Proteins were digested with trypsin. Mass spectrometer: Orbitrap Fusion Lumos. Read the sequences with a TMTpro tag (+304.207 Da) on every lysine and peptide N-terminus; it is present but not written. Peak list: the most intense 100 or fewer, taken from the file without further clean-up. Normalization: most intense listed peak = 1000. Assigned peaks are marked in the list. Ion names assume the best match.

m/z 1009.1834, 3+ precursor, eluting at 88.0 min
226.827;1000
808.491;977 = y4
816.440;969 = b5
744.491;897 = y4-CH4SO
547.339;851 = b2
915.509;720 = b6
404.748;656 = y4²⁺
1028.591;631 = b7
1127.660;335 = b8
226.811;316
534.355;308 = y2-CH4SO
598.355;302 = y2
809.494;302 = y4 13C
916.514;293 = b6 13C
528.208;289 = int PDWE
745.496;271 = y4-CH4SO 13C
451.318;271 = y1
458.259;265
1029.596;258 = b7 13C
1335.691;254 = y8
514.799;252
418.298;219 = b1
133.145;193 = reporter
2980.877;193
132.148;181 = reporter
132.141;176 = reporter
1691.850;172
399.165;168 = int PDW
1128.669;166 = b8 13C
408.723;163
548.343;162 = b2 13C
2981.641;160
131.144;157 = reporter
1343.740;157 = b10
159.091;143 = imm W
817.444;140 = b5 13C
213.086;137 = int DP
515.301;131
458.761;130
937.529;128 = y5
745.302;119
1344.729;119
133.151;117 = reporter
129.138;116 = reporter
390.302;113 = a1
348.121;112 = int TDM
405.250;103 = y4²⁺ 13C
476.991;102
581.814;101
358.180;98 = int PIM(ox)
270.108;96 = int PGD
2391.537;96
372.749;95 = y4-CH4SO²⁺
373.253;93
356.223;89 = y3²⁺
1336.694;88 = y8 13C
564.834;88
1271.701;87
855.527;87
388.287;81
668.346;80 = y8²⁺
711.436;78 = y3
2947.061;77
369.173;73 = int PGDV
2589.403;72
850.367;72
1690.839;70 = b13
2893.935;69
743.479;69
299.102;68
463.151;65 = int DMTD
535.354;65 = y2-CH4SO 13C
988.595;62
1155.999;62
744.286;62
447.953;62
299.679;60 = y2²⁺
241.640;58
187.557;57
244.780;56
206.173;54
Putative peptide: IEPGDVLVTDMTDPDWEPIM(ox)K, probability 0.99
Mods: oxidation on M20
Error: -1.2 ppm
Intensity explained: 72%
Bonds covered: 13 of 20
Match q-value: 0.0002
Neutral mass: 3024.528 Da